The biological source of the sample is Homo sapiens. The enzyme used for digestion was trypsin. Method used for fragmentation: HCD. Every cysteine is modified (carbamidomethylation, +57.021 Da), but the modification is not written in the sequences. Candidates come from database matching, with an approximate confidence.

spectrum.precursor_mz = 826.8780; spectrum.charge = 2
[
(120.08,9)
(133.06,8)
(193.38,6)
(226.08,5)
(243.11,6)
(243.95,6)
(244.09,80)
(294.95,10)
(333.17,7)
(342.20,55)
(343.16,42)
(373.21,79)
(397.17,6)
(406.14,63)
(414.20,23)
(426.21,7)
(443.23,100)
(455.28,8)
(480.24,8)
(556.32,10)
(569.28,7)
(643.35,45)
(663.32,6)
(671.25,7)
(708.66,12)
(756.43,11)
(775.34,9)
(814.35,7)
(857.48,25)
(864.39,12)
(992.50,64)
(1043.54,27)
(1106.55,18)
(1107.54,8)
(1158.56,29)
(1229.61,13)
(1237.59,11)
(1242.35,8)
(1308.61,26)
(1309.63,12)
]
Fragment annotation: 120.08 [imm(F)], 244.09 [int ADG], 406.14 [b3-H2O], 426.21 [y4-NH3], 443.23 [y4], 556.32 [y5], 643.35 [y6], 756.43 [y7], 857.48 [y8], 1043.54 [y10], 1158.56 [y11], 1229.61 [y12]
Candidate: EFM[Oxidation]ADGETISLPGNR 99%
Modifications: oxidation on M3 | Monoisotopic mass: 1651.7512 Da | Cleavages seen: 8 of 14 | From protein: Arf-GAP with dual PH domain-containing protein 2 (ADAP2, Q9NPF8) | Protein positions: 121-135 | Taxon: Homo sapiens | Observed mass: 1651.741 Da